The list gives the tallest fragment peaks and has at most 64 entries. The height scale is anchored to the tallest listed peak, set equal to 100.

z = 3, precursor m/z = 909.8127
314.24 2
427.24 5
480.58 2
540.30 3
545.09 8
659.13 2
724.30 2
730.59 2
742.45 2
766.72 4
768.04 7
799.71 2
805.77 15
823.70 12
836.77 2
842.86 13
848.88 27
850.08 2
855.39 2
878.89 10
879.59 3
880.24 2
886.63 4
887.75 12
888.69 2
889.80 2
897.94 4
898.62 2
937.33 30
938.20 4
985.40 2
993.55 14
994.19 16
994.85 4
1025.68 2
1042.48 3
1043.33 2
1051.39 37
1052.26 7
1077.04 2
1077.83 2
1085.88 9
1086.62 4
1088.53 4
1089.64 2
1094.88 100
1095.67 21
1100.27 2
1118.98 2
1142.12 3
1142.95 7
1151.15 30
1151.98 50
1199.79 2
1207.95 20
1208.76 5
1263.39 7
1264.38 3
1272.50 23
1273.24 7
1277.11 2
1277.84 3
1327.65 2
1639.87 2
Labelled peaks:
1094.88: y18²⁺
1051.39: y17²⁺
1151.15: y19²⁺
937.33: y15²⁺
848.88: y21³⁺
1272.50: y21²⁺
1207.95: y20²⁺
805.77: y20³⁺
993.55: y16²⁺
842.86: y21-H2O³⁺ or y21-NH3³⁺
823.70: y13²⁺
887.75: y14²⁺
878.89: y14-NH3²⁺ or y14-H2O²⁺
1085.88: y18-H2O²⁺ or y18-NH3²⁺
427.24: b4
1088.53: y8
766.72: y12²⁺
1142.12: y19-H2O²⁺
540.30: b5
742.45: b7
314.24: b3
855.39: b8
1089.64: y8 M+1
1639.87: b15
Possible identities:
* AIEILSDIVQNSKLDEQEIERER - 99%
Modifications: none
Molecular formula: C115H195N33O43
Monoisotopic mass: 2726.4087 Da
Precursor error: +2.8 ppm
Backbone bonds with an ion: 11 of 22
Measured neutral mass: 2726.416 Da
Order taken from the database: A1-I2, S12-D15, E16-R23

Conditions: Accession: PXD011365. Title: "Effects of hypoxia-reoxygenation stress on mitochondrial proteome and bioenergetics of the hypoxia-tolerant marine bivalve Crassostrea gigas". Sample species: Magallana gigas. Sample details: material: gill mitochondria. Digestion of the proteins employed trypsin. Precursor fragmentation: CID. Fragment tolerance: 0.5 m/z.